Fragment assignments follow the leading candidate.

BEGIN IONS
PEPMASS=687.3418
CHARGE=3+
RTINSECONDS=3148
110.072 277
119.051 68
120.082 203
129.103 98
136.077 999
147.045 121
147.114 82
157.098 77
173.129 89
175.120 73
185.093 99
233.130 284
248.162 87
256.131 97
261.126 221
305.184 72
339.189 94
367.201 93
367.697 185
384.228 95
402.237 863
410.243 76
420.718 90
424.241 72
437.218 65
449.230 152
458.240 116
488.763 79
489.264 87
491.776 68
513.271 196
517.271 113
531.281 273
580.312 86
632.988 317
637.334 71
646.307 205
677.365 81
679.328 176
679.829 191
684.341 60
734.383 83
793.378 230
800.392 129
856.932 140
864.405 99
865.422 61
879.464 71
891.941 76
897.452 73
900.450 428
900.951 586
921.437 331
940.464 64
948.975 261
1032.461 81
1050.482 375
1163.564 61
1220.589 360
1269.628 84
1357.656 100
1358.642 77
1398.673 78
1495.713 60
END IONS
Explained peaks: imm H (110.072), imm F (120.082), y1-18 (129.103), imm Y (136.077), y1 (147.114), int PS-28 (157.098), int PS (185.093), y2 (248.162), int PGT (256.131), y3 (305.184), y4-18 (384.228), y4 (402.237), b7^2+ (420.718), int HGIE (437.218), b8^2+ (449.230), y5-18 (513.271), y5 (531.281), y6 (646.307), y13^2+ (679.328), y13^2+ M+1 (679.829), y7 (793.378), b8 (897.452), y9 (921.437), y10-18 (1032.461), y10 (1050.482), y11 (1163.564), y12 (1220.589), y13 (1357.656)
Peptide call: [Acetyl]-YPSLSIHGIEGAFDEPGTK
ID confidence: secure, 99%
Modifications: acetylation on the N-terminus
Elemental formula: C93H138N22O31
Theoretical neutral mass: 2058.9898 Da
Share of listed intensity explained: 56%
Protein match: Beta-Ala-His dipeptidase (CNDP1, Q96KN2)
Location: 344-362
Organism: Homo sapiens
Neutral mass: 2059.004 Da
Order not shown by the fragments: Y1-I6, G11-A12

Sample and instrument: Sample organism: Homo sapiens. enzyme=trypsin. MS/MS fragmentation: HCD.